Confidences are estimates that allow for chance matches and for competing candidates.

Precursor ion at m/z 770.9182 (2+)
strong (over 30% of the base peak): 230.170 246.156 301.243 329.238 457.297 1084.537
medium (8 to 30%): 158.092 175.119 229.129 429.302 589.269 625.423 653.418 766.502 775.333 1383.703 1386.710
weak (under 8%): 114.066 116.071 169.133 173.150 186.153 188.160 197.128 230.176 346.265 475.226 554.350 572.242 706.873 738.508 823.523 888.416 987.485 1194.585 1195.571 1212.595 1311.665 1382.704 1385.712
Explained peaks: 158.092 (y1-NH3), 169.133 (int PV-CO), 175.119 (y1), 197.128 (int PV), 229.129 (y2-NH3), 230.170 (whole tag), 246.156 (y2), 301.243 (a1), 329.238 (b1), 429.302 (a2), 457.297 (b2), 475.226 (y5), 554.350 (b3), 572.242 (y6-NH3), 589.269 (y6), 625.423 (a4), 653.418 (b4), 738.508 (a5), 766.502 (b5), 775.333 (y8), 823.523 (b6), 888.416 (y9), 987.485 (y10), 1084.537 (y11), 1194.585 (y12-H2O), 1195.571 (y12-NH3), 1212.595 (y12)
Top hit: (+229.16)-VQPVIGENGGDAR - 99%
Mods: a TMT 6/10/11-plex tag on the N-terminus | Theoretical neutral mass: 1539.8208 Da | Precursor mass error: +0.7 ppm | Bond coverage: 10 of 12 | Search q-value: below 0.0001 | Taxon: Homo sapiens | Neutral mass: 1539.822 Da

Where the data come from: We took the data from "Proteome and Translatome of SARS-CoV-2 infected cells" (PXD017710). organism=Homo sapiens. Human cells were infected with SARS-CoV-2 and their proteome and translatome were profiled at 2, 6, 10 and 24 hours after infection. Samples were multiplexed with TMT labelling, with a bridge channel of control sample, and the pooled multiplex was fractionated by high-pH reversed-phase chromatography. Sample details: run type: fraction series; material: cells; fraction: 2. Protease for the digest: trypsin. Instrument: Q Exactive HF (fragmentation by HCD).